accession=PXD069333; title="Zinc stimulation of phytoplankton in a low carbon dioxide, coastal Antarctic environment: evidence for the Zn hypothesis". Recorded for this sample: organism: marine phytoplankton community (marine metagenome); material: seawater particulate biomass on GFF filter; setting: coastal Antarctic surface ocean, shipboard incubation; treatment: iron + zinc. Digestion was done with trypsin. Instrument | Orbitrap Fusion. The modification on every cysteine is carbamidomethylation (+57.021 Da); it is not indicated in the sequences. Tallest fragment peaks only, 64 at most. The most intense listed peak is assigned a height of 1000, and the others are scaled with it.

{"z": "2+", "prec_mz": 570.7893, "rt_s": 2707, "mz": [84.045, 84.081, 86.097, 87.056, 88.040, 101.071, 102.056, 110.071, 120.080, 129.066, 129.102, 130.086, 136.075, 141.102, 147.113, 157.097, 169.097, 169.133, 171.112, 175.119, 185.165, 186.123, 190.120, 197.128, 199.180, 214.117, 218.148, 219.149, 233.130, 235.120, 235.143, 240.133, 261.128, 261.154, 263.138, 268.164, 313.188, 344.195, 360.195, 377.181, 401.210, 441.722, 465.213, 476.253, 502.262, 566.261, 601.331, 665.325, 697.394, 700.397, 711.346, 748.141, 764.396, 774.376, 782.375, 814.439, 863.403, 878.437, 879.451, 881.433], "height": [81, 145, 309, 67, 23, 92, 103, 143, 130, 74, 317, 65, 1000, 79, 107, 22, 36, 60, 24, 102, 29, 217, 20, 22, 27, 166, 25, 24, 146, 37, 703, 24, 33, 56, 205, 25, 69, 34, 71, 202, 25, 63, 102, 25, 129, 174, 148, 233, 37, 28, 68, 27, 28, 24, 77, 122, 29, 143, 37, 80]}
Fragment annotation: y1+ 147.11; y3+ 261.15; y5+ 465.21; y6+ 566.26; y7+ 665.33; y8+ 764.40; y9+ 878.44; b2+ 263.14; b3+ 377.18; b4+ 476.25; y1-H2O+ 129.10; y1-NH3+ 130.09; y2-H2O+ 186.12; y4-CH4SO+ 344.20; y6-CH4SO+ 502.26; y7-CH4SO+ 601.33; y8-CH4SO+ 700.40; y9-CH4SO+ 814.44; b8-NH3+ 863.40; a2+ 235.14; int. VN 214.12; int. VNV 313.19; K-NH3 immonium 84.08; N immonium 87.06; Y immonium 136.08
Candidate: YVNVVTGM[+15.9949]GGK (confidence 99%)
Modifications: oxidation on M8
Chemical formula: C49H81N13O16S
Calculated mass: 1139.5645 Da
Cleavages seen: 7 of 10
Precursor neutral mass: 1139.564 Da